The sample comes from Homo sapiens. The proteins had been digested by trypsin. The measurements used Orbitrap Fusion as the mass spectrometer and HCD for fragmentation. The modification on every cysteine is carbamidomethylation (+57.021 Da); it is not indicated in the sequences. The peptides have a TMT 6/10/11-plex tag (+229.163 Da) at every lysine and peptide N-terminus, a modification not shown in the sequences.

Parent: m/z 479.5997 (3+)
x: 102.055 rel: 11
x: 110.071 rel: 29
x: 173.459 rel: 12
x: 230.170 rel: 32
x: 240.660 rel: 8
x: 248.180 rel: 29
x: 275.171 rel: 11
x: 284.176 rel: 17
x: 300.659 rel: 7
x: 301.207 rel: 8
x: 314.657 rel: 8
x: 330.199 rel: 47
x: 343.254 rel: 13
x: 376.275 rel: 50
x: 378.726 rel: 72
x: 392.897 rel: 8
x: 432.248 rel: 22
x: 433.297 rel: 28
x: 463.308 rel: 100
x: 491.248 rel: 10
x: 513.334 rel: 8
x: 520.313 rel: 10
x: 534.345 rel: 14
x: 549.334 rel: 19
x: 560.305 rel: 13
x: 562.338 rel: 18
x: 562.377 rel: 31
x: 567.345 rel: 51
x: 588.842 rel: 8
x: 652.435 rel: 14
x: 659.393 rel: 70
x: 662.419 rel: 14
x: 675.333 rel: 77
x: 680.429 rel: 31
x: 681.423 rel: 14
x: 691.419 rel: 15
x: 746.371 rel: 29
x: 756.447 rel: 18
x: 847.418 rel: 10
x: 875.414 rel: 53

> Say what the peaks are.
mz,ion
463.31,y(2)
675.33,b(4)
875.41,b(6)
376.28,y(1)
230.17,cleaved tag
562.38,y(3)
746.37,b(5)
432.25,b(2)
691.42,y(4)
560.31,b(3)
102.06,immonium E
847.42,a(6)
301.21,b(1)

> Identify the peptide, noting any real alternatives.
AMQDAEVSK
Confidence: 99%
Probably co-isolated: IHSLPPEGK (3+, m/z 479.29): y(2) 433.30, y(3) 562.34, b(3) 567.35, y(4) 659.39, b(4) 680.43, y(5) 756.45